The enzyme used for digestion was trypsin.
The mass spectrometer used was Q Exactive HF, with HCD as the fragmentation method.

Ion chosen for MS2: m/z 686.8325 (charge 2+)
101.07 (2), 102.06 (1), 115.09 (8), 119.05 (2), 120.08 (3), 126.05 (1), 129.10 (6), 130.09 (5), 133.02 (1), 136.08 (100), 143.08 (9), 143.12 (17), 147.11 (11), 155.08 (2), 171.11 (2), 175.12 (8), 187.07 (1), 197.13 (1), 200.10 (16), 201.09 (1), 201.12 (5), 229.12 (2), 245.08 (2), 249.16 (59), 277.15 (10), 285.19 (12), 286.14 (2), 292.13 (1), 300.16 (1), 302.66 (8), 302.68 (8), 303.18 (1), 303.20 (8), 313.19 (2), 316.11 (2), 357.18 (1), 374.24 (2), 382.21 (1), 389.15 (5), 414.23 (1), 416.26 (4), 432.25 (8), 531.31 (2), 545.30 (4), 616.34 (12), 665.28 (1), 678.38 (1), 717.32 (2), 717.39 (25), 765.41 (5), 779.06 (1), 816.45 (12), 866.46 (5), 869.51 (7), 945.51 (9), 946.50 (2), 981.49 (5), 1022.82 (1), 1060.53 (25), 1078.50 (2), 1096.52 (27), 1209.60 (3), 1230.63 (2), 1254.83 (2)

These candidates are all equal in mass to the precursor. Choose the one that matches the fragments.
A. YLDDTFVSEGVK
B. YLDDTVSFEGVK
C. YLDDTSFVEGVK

Option: C; peptide: YLDDTSFVEGVK. The number of matched b and y ions is 9 for A, 9 for B and 11 for C.

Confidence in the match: fairly high
Fragment assignments: 102.06 (immonium E) | 120.08 (immonium F) | 129.10 (y1-18) | 130.09 (y1-17) | 136.08 (immonium Y) | 147.11 (y1) | 187.07 (internal-EG) | 201.12 (internal-LD-28) | 229.12 (internal-LD) | 249.16 (a2) | 277.15 (b2) | 285.19 (y3-18) | 286.14 (internal-VEG) | 303.20 (y3) | 414.23 (y4-18) | 432.25 (y4) | 531.31 (y5) | 678.38 (y6) | 765.41 (y7) | 866.46 (y8) | 981.49 (y9) | 1078.50 (y10-18) | 1096.52 (y10) | 1209.60 (y11)